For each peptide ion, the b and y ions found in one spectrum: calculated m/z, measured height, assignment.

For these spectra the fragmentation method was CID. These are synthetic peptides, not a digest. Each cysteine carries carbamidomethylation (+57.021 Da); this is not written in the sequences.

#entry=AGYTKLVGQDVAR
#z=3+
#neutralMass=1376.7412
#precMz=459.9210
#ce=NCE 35
Peak|M/Z|Intensity|annotation
1|175.12|5.0|y1
2|230.63|2.0|y4++
3|246.16|12.0|y2
4|292.13|8.0|b3
5|294.66|7.0|y5++
6|317.68|1.0|b6++
7|323.17|23.0|y6++
8|345.22|28.0|y3
9|367.22|12.0|b7++
10|372.70|10.0|y7++
11|393.18|9.0|b4
12|395.73|5.0|b8++
13|429.25|5.0|y8++
14|460.25|2.0|y4
15|493.29|23.0|y9++
16|517.27|11.0|b10++
17|521.27|3.0|b5
18|543.82|68.0|y10++
19|566.80|4.0|b11++
20|588.31|7.0|y5
21|625.35|100.0|y11++
22|634.36|10.0|b6
23|645.33|52.0|y6
24|653.86|42.0|y12++
25|733.42|22.0|b7
26|744.40|2.0|y7
27|790.45|6.0|b8
28|857.48|1.0|y8
29|918.50|1.0|b9

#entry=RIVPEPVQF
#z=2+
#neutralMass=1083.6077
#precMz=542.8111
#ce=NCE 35
Peak|M/Z|Intensity|annotation
1|166.09|9.0|y1
2|270.19|2.0|b2
3|294.14|33.0|y2
4|346.71|21.0|b6++
5|369.26|89.0|b3
6|396.24|53.0|b7++
7|460.27|100.0|b8++
8|466.31|1.0|b4
9|490.27|36.0|y4
10|595.36|73.0|b5
11|692.41|2.0|b6
12|716.36|67.0|y6
13|791.48|85.0|b7
14|815.43|2.0|y7
15|919.54|36.0|b8

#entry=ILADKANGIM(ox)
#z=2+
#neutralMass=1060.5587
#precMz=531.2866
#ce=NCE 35
Peak|M/Z|Intensity|annotation
1|166.05|10.0|y1
2|227.18|33.0|b2
3|279.14|3.0|y2
4|298.21|7.0|b3
5|336.16|5.0|y3
6|413.24|7.0|b4
7|418.20|3.0|y8++
8|448.76|3.0|b9++
9|450.20|7.0|y4
10|474.74|10.0|y9++
11|521.24|2.0|y5
12|612.37|4.0|b6
13|649.33|5.0|y6
14|726.41|9.0|b7
15|764.36|11.0|y7
16|783.44|4.0|b8
17|835.40|100.0|y8
18|896.52|38.0|b9
19|948.48|4.0|y9

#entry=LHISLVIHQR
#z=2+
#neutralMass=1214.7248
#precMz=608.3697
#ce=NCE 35
Peak|M/Z|Intensity|annotation
1|251.15|63.0|b2
2|303.18|11.0|y2
3|364.23|44.0|b3
4|440.24|28.0|y3
5|451.27|7.0|b4
6|483.30|11.0|y8++
7|551.83|39.0|y9++
8|553.32|38.0|y4
9|564.35|18.0|b5
10|652.39|44.0|y5
11|663.42|26.0|b6
12|765.47|19.0|y6
13|776.50|18.0|b7
14|852.51|97.0|y7
15|913.56|13.0|b8
16|965.59|100.0|y8
17|1041.62|6.0|b9